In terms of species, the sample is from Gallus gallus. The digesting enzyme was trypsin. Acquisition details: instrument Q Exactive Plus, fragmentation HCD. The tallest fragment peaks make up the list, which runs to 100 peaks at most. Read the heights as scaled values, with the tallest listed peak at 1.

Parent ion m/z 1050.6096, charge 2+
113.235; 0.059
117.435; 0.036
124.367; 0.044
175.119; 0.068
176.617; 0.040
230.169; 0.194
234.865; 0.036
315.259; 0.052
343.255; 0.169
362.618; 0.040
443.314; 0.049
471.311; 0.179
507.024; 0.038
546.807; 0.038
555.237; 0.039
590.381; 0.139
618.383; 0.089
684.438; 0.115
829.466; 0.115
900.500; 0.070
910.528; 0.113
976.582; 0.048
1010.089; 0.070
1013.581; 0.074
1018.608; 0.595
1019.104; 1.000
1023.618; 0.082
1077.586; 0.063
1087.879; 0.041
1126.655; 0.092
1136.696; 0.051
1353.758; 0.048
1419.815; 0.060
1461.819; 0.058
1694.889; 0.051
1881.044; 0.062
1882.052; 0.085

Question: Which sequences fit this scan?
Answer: [TMT6plex]-LQFM[Oxidation]QAILPEVLSPIR
Confidence in the match: 0.99

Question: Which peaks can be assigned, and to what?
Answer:
* 175.119 = y1
* 230.169 = intact tag
* 315.259 = a1
* 343.255 = b1
* 443.314 = a2
* 471.311 = b2
* 590.381 = a3
* 618.383 = b3
* 684.438 = y6
* 910.528 = y8
* 1018.608 = prec-CH4SO++
* 1019.104 = prec-CH4SO++ M+1
* 1023.618 = y9
* 1077.586 = b7
* 1136.696 = y10

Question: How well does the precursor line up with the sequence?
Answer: From the calculated m/z, 1050.6081, an error of +1.5 ppm follows.